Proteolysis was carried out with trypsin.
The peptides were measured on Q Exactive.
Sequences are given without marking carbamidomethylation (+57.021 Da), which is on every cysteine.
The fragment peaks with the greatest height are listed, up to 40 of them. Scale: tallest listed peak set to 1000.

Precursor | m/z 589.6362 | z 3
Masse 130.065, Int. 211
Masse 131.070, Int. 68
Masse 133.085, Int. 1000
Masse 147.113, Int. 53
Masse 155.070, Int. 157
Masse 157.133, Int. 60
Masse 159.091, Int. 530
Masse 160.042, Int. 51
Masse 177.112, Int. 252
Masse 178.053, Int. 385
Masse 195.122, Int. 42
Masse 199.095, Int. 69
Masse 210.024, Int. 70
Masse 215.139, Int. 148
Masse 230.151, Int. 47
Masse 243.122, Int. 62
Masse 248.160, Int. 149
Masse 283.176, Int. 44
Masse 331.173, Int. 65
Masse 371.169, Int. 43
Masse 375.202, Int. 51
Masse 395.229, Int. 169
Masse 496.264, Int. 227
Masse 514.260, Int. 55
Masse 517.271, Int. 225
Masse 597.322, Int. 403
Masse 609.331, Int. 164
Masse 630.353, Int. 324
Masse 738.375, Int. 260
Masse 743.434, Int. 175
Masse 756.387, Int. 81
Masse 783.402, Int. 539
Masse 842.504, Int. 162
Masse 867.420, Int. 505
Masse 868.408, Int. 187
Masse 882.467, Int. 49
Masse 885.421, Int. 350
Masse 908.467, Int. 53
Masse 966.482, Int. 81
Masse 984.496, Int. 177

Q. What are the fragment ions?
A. 147.113 [y1] | 248.160 [y2] | 395.229 [y3] | 597.322 [y5] | 783.402 [y6] | 882.467 [y7] | 514.260 [b4] | 756.387 [b6] | 885.421 [b7] | 984.496 [b8] | 230.151 [y2-18] | 609.331 [b5-18] | 738.375 [b6-18] | 867.420 [b7-18] | 868.408 [b7-17] | 966.482 [b8-18] | 215.139 [a2] | 159.091 [W immonium]

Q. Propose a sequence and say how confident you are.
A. ELDRLEEVWTTFTK
Probability correct: 0.99

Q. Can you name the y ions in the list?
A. y1, y2, y3, y5, y6 and y7.

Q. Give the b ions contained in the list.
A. b4, b6, b7 and b8.

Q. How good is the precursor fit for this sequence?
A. Calculated m/z 589.6368 implies an error of -1.1 ppm.

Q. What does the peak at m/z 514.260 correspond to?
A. m/z: 514.260 | Ion: b4 | Description: the first 4 residues (ELDR), charge 1+